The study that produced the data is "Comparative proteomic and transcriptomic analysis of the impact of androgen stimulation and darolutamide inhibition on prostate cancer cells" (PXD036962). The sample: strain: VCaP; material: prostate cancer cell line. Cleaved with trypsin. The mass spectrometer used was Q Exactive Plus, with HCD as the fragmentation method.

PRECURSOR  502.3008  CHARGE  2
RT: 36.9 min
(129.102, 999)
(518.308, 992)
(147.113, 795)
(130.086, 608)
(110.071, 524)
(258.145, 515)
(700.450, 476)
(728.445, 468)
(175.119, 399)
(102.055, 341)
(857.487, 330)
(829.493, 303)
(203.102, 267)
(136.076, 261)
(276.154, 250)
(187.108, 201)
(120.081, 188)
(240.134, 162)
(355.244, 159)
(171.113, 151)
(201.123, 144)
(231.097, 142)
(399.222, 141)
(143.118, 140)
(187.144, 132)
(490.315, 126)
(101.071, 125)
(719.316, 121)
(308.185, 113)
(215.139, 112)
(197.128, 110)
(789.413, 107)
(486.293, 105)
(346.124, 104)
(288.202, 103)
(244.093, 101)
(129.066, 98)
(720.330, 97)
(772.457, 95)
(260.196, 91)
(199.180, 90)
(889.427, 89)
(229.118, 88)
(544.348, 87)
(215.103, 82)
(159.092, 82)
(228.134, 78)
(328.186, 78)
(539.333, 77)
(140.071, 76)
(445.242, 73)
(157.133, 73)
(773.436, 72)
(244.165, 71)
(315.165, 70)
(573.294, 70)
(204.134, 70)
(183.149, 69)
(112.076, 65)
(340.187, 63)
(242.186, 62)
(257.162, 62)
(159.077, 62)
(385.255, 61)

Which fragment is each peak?
m/z 147.113: y1 +K
m/z 276.154: y2 +E
m/z 486.293: y4 +PL
m/z 355.244: b3 +RVV
m/z 518.308: b4 +Y
m/z 308.185: b5^2+ +P
m/z 728.445: b6 +L
m/z 857.487: b7 +E
m/z 129.102: y1-H2O
m/z 130.086: y1-NH3
m/z 258.145: y2-H2O
m/z 490.315: a4
m/z 700.450: a6
m/z 829.493: a7
m/z 340.187: int PLE
m/z 102.055: imm. E
m/z 136.076: imm. Y

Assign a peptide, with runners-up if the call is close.
1. RVVYPLEK: 99%

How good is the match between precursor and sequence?
From the calculated m/z, 502.3004, an error of +0.8 ppm follows.